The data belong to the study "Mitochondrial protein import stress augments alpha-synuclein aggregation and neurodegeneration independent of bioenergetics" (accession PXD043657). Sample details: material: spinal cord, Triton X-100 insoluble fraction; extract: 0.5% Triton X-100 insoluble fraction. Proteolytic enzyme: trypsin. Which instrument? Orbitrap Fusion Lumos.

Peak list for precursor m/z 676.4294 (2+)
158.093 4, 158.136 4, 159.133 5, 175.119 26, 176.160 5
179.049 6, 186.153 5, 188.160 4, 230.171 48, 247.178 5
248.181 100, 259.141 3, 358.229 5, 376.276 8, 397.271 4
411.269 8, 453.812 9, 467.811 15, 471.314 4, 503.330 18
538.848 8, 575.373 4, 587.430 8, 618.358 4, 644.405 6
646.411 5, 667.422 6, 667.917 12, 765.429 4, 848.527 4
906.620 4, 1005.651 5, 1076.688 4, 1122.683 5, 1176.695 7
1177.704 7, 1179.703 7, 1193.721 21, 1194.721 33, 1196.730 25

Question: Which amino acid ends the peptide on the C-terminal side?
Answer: Arginine, symbol R.

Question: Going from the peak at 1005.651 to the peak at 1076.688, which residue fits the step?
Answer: The gap amounts to 71.037; the matching residue is alanine (A) at residue mass 71.037.

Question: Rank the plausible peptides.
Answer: [TMT6plex]-K[TMT6plex]FSLAATR
Chance of being right: 0.99

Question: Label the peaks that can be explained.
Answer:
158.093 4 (y1-NH3+), 158.136 4 (?), 159.133 5 (?), 175.119 26 (y1+), 176.160 5 (?)
179.049 6 (?), 186.153 5 (?), 188.160 4 (?), 230.171 48 (intact tag), 247.178 5 (?)
248.181 100 (?), 259.141 3 (y2-NH3+), 358.229 5 (?), 376.276 8 (?), 397.271 4 (?)
411.269 8 (?), 453.812 9 (?), 467.811 15 (b4++), 471.314 4 (?), 503.330 18 (b5++)
538.848 8 (b6++), 575.373 4 (?), 587.430 8 (b1+), 618.358 4 (y6+), 644.405 6 (?)
646.411 5 (?), 667.422 6 (precursor-H2O++), 667.917 12 (precursor-NH3++), 765.429 4 (y7+), 848.527 4 (?)
906.620 4 (?), 1005.651 5 (b5+), 1076.688 4 (b6+), 1122.683 5 (?), 1176.695 7 (?)
1177.704 7 (?), 1179.703 7 (?), 1193.721 21 (?), 1194.721 33 (?), 1196.730 25 (?)

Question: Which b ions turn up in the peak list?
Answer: b1, b4, b5 and b6.

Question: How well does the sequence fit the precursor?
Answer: The mass error is +3.9 ppm, as the calculated m/z is 676.4267.

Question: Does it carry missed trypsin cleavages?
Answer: 1 skipped, after K1.